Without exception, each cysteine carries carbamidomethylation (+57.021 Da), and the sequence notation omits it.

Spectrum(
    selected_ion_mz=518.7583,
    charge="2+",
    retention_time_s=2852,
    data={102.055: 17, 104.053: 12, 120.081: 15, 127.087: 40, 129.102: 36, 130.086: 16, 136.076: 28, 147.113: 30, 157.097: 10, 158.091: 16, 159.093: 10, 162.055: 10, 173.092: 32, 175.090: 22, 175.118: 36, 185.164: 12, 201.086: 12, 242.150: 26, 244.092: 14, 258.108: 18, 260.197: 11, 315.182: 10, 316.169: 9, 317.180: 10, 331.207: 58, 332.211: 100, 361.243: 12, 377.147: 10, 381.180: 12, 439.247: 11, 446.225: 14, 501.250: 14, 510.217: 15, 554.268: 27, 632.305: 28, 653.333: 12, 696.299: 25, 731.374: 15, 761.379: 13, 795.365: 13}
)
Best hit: GAIVWEM(ox)SK [99%]
Modifications: oxidation on M7
Monoisotopic mass: 1035.5059 Da
Error: -3.7 ppm
Bond coverage: 5 of 8
Protein: Viral coat protein P2 N-terminal domain-containing protein (EAY07_15855, A0AAW4ARE3)
Location: 189-197
Neutral mass: 1035.502 Da
Specificity: one end was not made by the enzyme
Order not shown by the fragments: G1-I3, M7-S8
Fragment matches: 129.102 [y1-H2O], 147.113 [y1], 632.305 [y5-CH4SO], 242.150 [b3], 696.299 [y5], 102.055 [imm(E)], 130.086 [y1-NH3], 731.374 [y6-CH4SO], 510.217 [y4], 446.225 [y7-NH3²⁺], 795.365 [y6], 381.180 [y3], 104.053 [imm(M)], 159.093 [imm(W)], 317.180 [y3-CH4SO]

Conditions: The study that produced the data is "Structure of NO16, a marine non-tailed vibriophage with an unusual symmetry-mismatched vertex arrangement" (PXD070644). Species in the dataset: Vibrio anguillarum and Elsinorevirus NO16. Sample details: strain: NO16; material: purified virions; extract: S-Trap trypsin digestion; genome: MH730557. The peptides come from proteins digested with trypsin. For these measurements the instrument was Orbitrap Exploris 240 and fragmentation was done by HCD.